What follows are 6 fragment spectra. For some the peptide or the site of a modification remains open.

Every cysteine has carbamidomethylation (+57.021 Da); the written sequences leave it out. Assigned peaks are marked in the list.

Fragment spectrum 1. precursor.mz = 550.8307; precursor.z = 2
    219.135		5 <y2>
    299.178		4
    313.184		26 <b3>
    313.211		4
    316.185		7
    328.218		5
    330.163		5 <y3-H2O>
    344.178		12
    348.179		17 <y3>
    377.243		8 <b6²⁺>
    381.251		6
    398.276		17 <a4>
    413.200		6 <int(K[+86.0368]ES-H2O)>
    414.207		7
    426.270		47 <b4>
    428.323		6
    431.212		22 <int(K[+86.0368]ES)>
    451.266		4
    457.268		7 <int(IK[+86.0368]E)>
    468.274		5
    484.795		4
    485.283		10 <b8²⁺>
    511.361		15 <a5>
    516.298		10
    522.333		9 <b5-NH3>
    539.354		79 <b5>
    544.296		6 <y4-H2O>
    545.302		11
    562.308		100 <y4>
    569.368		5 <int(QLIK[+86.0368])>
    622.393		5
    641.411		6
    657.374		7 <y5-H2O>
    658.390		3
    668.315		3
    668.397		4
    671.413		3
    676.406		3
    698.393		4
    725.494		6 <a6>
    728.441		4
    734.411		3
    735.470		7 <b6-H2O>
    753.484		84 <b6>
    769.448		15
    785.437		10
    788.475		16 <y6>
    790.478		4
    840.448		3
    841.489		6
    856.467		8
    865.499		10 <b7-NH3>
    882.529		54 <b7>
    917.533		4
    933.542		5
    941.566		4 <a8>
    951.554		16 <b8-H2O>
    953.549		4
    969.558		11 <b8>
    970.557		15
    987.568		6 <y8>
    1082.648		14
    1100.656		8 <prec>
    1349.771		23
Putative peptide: LAQLIK[+86.0368]ESL [very likely, 90%]

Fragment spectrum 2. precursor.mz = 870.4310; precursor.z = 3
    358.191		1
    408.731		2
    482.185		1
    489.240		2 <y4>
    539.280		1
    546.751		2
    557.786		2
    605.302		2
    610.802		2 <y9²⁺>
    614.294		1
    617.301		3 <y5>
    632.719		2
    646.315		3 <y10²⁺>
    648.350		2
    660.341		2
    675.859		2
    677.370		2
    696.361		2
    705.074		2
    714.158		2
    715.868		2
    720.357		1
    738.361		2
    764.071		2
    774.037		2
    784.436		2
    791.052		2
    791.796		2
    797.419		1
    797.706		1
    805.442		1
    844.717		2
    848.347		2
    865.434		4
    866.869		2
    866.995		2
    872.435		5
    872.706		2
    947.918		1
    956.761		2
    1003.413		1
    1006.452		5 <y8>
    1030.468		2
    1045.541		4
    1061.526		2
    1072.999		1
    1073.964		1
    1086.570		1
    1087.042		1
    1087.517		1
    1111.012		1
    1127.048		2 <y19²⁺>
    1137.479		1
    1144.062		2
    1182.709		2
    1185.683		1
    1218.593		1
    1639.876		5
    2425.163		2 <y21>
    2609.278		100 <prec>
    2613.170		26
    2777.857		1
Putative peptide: LADGPDEVHLSAIAK[+86.0368]M[+15.9949]ELQDQAR [toss-up, 40%]

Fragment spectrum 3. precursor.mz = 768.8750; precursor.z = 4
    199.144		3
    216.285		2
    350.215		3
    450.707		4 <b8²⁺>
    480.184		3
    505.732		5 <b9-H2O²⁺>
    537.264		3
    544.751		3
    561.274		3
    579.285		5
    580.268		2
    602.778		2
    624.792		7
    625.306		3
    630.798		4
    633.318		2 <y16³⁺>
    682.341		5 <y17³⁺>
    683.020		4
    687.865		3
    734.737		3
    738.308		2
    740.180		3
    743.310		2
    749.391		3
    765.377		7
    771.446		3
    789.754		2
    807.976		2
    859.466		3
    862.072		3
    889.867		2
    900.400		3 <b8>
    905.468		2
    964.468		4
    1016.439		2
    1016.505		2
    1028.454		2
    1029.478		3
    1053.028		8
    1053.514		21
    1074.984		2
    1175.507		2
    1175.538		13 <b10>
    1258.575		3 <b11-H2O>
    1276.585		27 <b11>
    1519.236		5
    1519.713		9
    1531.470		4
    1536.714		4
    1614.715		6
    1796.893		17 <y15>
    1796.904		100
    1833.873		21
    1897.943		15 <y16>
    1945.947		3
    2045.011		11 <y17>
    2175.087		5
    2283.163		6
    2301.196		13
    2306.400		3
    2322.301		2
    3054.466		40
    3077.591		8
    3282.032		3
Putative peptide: KYESAYGTQFTPCQLLLDHANNSSK[+72.0211]K [long shot, 30%]; or KYESAYGTQFTPCQLLLDHANNSSKK[+72.0211] [long shot, 5%]
Too few site-determining ions to place the modification firmly.

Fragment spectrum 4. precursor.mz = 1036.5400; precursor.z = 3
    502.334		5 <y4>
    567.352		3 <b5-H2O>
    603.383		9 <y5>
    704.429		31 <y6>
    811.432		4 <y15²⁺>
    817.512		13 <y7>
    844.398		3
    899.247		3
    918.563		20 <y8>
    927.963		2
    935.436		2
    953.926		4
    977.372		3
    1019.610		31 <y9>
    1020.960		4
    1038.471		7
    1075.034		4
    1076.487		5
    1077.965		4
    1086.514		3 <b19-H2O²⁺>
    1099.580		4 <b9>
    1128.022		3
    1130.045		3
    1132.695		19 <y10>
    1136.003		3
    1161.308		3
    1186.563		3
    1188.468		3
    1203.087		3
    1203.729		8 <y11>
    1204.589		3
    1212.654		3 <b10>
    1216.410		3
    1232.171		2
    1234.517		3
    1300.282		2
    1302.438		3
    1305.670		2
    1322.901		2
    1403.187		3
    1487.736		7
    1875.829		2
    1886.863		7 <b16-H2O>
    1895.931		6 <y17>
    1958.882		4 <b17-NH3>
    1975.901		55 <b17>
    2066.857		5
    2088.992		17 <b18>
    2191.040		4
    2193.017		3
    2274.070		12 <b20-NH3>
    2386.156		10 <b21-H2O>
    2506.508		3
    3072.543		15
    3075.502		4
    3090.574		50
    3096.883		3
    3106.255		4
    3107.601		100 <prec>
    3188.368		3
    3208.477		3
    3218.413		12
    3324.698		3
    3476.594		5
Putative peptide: AVVK[+86.0368]TFHETLNCCGSNALTTLTTTILR [toss-up, 40%]

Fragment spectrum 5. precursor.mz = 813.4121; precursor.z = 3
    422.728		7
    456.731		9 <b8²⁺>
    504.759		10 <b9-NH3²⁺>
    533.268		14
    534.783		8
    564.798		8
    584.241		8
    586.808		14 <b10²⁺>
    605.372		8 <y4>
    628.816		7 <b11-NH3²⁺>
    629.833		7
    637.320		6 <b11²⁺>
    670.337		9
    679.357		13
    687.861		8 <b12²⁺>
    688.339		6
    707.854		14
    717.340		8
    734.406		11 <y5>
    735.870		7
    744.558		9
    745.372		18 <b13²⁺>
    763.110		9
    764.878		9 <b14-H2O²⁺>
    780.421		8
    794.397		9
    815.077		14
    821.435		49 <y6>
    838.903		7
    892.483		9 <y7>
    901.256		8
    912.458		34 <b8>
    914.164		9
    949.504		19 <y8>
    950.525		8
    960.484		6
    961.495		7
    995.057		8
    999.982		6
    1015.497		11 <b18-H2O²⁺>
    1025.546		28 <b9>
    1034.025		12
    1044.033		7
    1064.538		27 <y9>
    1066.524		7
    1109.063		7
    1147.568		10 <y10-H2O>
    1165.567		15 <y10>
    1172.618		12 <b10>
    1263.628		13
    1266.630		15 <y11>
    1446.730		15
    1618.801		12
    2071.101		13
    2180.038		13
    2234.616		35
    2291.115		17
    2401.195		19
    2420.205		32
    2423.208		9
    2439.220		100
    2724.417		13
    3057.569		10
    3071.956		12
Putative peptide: YHLGNDVILFTTDGASEK[+86.0368]MLK [very likely, 85%]; or YHLGNDVILFTTDGASEKMLK[+86.0368] [long shot, 5%]
Too few site-determining ions to place the modification firmly.

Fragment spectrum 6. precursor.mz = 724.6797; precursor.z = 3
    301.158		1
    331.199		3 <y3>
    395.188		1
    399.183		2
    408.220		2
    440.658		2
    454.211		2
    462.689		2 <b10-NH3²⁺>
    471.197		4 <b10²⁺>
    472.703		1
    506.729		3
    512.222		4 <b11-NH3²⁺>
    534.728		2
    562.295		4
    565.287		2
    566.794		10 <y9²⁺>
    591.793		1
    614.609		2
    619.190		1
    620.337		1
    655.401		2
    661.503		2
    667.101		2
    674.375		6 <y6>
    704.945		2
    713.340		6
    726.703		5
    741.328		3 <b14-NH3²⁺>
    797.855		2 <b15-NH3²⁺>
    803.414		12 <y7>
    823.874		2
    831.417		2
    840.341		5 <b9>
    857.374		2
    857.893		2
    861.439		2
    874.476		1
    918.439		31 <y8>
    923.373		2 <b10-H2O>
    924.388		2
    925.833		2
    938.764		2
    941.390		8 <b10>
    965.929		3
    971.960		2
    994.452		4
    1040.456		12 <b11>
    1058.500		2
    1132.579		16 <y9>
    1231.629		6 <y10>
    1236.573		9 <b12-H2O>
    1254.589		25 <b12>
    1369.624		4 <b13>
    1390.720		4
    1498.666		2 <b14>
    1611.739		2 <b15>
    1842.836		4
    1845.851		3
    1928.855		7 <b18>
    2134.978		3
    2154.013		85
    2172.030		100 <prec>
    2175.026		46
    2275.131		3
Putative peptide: GGSGSHNWGTVK[+86.0368]DELTESPK [toss-up, 40%]

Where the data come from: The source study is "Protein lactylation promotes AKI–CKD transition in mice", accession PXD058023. Species sampled: Mus musculus. The proteins underwent trypsin digestion. Instrument | timsTOF Pro. Fragments with a clear isotope pattern were recalculated as singly charged ions.